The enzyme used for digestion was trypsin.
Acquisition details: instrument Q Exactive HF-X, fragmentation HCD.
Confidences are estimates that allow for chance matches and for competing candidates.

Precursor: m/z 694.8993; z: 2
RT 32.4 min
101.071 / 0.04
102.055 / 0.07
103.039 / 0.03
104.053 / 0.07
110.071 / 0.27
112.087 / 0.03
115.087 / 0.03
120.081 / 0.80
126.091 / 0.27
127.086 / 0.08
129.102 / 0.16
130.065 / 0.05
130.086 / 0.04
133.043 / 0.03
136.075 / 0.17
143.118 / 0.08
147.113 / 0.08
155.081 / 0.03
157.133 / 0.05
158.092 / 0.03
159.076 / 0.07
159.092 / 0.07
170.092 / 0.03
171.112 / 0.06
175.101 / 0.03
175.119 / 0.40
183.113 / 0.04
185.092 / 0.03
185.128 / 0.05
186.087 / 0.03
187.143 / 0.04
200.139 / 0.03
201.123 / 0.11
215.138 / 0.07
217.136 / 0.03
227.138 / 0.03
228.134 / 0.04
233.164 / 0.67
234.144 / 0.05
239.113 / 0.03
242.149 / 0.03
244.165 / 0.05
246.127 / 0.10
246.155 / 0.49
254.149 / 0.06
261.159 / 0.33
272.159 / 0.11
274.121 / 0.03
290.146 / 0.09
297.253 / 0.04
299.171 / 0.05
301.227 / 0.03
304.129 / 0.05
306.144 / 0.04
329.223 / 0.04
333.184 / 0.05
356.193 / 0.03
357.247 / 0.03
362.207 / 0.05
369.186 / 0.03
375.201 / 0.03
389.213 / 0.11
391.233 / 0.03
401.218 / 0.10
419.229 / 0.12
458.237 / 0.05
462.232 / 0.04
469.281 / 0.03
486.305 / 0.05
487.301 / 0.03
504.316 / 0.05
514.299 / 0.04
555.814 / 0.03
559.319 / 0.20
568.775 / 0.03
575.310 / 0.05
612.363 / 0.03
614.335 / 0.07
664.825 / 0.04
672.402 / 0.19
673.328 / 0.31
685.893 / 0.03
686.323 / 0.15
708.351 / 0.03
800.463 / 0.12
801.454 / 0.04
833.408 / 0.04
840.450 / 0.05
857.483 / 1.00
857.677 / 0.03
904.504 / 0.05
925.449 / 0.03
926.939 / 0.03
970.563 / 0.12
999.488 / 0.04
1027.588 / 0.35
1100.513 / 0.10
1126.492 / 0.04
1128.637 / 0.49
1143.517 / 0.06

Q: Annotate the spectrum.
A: 175.119 = y1, 290.146 = y2, 389.213 = y3, 559.319 = y4, 672.402 = y5, 800.463 = y6, 857.483 = y7, 970.563 = y8, 1027.588 = y9, 514.299 = y9²⁺, 1128.637 = y10, 261.159 = b2, 362.207 = b3, 419.229 = b4, 158.092 = y1-NH3, 840.450 = y7-NH3, 555.814 = y10-H2O²⁺, 612.363 = y11-H2O²⁺, 401.218 = b4-H2O, 233.164 = a2, 391.233 = a4, 685.893 = precursor-H2O²⁺, 159.076 = internal TG, 171.112 = internal GI, 186.087 = internal GQ, 187.143 = internal LT-CO, 215.138 = internal LT, 228.134 = internal GIG, 242.149 = internal QL, 254.149 = internal LTG-H2O, 272.159 = internal LTG, 299.171 = internal IGQ, 356.193 = internal GIGQ, 101.071 = immonium Q, 112.087 = immonium R-NH3, 120.081 = immonium F, 126.091 = immonium K(ac)-NH3, 143.118 = immonium K(ac)

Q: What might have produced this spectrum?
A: FLTGIGQLK(+42.01)VDR
Chance of being right: 99%